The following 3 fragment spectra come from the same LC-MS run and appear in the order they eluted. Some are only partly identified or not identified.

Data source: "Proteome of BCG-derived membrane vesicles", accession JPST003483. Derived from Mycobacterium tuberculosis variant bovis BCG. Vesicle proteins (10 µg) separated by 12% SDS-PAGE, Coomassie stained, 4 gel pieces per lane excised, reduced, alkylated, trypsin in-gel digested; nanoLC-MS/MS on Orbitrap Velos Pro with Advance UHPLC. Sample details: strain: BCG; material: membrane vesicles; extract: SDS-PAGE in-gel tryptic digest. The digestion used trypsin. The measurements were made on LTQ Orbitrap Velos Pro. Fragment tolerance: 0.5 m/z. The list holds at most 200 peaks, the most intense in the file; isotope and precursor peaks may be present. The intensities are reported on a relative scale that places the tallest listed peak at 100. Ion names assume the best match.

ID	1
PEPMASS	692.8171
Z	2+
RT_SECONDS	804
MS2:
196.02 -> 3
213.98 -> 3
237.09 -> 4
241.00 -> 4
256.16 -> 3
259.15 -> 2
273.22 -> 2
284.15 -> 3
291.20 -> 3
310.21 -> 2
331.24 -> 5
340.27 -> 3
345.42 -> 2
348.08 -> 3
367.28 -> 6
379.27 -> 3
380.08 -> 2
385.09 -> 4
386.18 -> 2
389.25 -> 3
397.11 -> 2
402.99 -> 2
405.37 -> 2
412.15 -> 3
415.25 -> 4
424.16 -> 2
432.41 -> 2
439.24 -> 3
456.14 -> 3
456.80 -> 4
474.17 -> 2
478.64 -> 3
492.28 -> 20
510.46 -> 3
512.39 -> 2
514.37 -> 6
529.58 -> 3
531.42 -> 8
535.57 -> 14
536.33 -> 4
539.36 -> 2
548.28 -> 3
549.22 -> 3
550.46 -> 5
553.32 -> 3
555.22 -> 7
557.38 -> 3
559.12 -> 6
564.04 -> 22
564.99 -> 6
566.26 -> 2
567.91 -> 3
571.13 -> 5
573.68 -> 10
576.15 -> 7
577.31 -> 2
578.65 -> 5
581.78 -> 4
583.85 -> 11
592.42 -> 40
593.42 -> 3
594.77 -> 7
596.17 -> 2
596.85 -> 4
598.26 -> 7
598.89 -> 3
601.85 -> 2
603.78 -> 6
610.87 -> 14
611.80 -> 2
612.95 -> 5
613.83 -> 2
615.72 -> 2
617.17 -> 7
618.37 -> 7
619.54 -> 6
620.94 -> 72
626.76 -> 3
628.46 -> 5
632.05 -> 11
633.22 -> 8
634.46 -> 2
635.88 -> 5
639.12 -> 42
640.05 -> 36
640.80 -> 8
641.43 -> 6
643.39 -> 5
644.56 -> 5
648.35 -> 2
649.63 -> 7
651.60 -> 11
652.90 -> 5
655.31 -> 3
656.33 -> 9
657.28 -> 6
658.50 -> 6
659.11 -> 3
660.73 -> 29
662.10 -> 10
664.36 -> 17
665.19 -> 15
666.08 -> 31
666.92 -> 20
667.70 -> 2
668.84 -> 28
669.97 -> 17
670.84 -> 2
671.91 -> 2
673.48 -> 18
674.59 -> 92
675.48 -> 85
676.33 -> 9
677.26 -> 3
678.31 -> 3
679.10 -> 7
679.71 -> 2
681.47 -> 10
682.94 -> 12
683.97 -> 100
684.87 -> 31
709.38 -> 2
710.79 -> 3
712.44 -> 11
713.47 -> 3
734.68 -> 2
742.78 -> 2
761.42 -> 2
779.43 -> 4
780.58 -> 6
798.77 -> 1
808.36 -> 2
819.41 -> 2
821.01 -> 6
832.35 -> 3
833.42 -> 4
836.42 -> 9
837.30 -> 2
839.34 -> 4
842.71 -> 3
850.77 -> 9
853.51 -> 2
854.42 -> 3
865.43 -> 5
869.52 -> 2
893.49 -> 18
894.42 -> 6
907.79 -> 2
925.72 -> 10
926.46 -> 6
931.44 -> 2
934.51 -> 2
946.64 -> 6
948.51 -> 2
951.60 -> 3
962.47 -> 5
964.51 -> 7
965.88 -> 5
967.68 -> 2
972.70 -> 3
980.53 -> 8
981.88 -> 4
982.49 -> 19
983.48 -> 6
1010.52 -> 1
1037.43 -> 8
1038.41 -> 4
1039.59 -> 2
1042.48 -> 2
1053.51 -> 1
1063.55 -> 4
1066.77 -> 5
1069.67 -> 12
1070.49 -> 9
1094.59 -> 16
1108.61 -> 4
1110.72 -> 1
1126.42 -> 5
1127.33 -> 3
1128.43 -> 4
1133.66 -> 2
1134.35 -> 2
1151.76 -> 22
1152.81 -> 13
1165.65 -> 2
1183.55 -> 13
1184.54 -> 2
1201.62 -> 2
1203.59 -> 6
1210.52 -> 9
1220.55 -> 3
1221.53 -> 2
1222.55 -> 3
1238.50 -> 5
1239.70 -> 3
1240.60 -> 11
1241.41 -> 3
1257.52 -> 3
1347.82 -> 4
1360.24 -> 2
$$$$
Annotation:
291.20 → y3+
405.37 → y5+
492.28 → y6+
712.44 → y8+
925.72 → y10+
982.49 → y11+
1069.67 → y12+
535.57 → y12++
564.04 → y13++
1183.55 → y14+
592.42 → y14++
1240.60 → y15+
620.94 → y15++
664.36 → y16++
673.48 → b9+
836.42 → b10+
893.49 → b11+
980.53 → b12+
1037.43 → b13+
1094.59 → b14+
1151.76 → b15+
531.42 → y7-H2O+
964.51 → y11-H2O+
1108.61 → y13-H2O+
656.33 → b9-NH3+
819.41 → b10-NH3+
962.47 → b12-H2O+
1133.66 → b15-H2O+
1220.55 → b16-H2O+
683.97 → prec-H2O++
713.47 → y8+ M+1
837.30 → b10+ M+1
894.42 → b11+ M+1
983.48 → y11+ M+1
1038.41 → b13+ M+1
1070.49 → y12+ M+1
1152.81 → b15+ M+1
1184.54 → y14+ M+1
1241.41 → y15+ M+1
Best candidate: GSGGGSGGRYGSGGGSK
Certainty: secure

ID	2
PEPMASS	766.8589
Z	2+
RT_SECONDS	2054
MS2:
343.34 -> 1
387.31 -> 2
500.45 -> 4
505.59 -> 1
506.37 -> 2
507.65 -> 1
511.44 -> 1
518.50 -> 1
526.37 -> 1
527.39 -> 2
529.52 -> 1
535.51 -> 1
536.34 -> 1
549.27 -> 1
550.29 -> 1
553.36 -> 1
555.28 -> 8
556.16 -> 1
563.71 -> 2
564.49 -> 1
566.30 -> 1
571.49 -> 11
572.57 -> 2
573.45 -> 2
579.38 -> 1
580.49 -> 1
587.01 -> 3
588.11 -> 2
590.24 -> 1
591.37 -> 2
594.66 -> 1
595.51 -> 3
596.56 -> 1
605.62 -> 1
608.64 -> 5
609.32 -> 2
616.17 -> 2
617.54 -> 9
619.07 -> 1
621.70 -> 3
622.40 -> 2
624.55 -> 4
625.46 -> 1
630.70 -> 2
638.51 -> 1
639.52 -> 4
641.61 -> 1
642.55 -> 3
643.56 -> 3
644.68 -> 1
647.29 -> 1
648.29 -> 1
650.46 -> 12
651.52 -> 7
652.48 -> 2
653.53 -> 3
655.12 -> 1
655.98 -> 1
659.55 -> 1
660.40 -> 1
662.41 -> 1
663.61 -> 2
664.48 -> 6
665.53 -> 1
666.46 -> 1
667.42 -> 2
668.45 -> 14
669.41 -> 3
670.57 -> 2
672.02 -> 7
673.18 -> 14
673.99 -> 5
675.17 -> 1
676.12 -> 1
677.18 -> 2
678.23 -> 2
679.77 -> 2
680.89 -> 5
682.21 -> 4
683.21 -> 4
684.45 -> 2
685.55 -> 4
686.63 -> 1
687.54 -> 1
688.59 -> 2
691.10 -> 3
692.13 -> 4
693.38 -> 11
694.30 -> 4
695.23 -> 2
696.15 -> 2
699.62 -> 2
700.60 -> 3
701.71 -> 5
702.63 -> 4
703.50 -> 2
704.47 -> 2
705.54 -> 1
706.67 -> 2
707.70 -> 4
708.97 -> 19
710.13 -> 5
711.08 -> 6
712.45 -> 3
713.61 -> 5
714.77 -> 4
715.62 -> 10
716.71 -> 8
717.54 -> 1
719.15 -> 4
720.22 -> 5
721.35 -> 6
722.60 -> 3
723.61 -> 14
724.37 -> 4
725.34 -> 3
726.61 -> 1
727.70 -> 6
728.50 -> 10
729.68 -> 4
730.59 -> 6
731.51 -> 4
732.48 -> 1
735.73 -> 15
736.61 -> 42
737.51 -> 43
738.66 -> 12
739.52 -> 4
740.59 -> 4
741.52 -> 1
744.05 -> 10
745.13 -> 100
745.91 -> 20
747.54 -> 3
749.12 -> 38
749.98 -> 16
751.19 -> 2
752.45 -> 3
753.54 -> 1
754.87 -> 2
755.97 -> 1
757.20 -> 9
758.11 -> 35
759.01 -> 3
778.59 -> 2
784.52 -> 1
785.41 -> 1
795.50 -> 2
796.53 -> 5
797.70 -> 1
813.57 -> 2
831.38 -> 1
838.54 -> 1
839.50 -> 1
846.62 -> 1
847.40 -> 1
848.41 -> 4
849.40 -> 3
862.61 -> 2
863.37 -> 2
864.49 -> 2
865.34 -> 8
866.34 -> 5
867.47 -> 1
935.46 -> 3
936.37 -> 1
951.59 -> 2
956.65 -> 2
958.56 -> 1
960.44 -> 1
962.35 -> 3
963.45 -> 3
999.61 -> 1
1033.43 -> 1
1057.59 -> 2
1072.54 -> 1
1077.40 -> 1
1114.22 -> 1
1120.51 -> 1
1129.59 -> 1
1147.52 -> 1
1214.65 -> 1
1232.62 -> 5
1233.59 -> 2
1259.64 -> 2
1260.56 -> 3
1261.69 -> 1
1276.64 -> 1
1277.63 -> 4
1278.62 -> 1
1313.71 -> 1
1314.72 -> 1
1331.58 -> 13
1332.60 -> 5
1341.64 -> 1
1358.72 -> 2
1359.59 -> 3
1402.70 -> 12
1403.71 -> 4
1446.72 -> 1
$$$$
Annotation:
387.31 → y3+
500.45 → y4+
571.49 → y5+
685.55 → y6+
813.57 → y7+
720.22 → b6+
848.41 → b7+
962.35 → b8+
668.45 → y6-NH3+
1402.70 → y12-NH3+
555.28 → b5-H2O+
758.11 → prec-H2O++
556.16 → b5-H2O+ M+1
572.57 → y5+ M+1
669.41 → y6-NH3+ M+1
686.63 → y6+ M+1
1403.71 → y12-NH3+ M+1
Best candidate: LGEYGFQNALIVR with an iron(III) ion in place of three protons (+52.911 Da); the site is not settled
Certainty: uncertain

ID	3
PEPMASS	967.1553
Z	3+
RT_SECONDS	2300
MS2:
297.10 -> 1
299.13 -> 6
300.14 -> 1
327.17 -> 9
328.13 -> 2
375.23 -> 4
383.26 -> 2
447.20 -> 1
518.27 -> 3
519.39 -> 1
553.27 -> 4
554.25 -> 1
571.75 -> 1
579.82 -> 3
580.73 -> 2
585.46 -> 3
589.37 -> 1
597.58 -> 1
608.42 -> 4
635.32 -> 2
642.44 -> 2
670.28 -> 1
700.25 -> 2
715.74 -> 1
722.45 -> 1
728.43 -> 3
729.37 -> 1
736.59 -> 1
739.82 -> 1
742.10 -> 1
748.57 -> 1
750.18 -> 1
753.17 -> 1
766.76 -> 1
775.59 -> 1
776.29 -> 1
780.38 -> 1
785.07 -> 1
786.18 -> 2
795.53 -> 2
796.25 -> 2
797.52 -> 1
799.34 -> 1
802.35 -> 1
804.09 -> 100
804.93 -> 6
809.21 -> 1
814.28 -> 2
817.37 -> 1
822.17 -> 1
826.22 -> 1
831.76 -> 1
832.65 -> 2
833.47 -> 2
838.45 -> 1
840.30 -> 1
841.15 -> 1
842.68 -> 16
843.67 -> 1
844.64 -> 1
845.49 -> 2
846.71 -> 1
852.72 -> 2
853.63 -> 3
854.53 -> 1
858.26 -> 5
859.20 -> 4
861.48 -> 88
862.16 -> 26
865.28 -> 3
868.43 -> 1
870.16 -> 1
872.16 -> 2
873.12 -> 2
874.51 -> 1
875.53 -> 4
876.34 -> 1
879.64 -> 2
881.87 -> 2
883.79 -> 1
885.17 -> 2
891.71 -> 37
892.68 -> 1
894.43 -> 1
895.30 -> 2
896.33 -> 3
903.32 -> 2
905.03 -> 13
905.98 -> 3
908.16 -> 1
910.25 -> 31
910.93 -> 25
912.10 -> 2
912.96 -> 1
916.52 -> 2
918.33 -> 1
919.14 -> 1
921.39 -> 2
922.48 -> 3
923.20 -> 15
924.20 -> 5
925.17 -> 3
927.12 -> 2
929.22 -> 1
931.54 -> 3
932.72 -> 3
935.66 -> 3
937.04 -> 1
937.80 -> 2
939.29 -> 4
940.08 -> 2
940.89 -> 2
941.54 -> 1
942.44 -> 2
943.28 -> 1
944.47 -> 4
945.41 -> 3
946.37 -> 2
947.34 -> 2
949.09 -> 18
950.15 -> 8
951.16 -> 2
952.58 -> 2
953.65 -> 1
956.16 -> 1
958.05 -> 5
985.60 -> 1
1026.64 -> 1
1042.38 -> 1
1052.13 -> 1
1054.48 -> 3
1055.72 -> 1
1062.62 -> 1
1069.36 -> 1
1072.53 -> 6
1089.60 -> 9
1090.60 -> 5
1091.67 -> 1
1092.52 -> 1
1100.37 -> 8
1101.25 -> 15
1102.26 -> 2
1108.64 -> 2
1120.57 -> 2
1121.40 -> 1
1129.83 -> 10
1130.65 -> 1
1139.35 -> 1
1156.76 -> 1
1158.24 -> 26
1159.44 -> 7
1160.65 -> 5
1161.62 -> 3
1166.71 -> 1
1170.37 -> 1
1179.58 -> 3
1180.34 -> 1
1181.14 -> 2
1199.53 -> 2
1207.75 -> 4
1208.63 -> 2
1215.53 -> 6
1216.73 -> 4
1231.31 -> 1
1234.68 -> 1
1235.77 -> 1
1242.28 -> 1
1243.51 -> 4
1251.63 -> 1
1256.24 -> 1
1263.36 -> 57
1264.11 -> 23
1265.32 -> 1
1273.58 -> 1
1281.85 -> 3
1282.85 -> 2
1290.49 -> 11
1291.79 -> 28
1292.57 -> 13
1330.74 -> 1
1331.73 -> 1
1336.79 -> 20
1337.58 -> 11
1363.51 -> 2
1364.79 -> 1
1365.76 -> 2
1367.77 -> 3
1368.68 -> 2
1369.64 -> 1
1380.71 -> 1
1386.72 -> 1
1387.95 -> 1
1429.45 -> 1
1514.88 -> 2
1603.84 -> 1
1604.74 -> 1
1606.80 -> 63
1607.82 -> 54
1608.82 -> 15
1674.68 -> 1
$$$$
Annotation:
1215.53 → y10+
608.42 → y10++
1158.24 → y21++
1207.75 → y22++
1291.79 → y24++
861.48 → y24+++
585.46 → b6+
842.68 → b17++
891.71 → b18++
1281.85 → b25++
910.25 → b9+ or y25+++
Best candidate: GIFPAVDPLASSSTILDPSVVGDEH(cam)YR
Certainty: outside chance
Other possibilities: GIFPAVDPLASSSTILDPSVVGDE(cam)HYR (outside chance)
Too few site-determining ions to place the modification firmly.